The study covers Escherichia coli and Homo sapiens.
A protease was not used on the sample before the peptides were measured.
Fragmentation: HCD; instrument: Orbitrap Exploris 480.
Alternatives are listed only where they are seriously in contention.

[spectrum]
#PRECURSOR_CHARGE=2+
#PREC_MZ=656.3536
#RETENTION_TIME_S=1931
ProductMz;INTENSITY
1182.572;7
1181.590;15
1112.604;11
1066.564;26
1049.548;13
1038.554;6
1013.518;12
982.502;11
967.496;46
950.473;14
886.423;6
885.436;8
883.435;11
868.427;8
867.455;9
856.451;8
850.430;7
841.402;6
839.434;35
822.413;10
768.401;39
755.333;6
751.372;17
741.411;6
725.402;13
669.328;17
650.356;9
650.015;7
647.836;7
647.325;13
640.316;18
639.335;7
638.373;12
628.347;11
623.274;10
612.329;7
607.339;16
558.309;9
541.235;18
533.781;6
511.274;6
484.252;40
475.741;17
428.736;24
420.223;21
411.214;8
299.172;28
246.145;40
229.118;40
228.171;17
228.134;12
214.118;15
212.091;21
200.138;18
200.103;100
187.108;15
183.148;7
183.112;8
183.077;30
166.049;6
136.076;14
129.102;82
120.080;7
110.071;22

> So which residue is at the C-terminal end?
Leucine or isoleucine, L/I.

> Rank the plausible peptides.
AQVKPNSNQVNL
Est. probability: 0.99

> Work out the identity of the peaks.
b2-17 183.077
b2 200.103
internal VN 214.118
y2-18 228.134
internal VK 228.171
y2-17 229.118
y2 246.145
b3 299.172
b8-18^2 411.214
b8^2 420.223
b9-17^2 475.741
b9^2 484.252
b10^2 533.781
internal PNSNQ 541.235
y11-17^2 612.329
prec-17^2 647.836
b7 725.402
b8-17 822.413
b8 839.434
y8-17 868.427
y8 885.436
b9-17 950.473
b9 967.496
b10-17 1049.548
b10 1066.564
y10 1112.604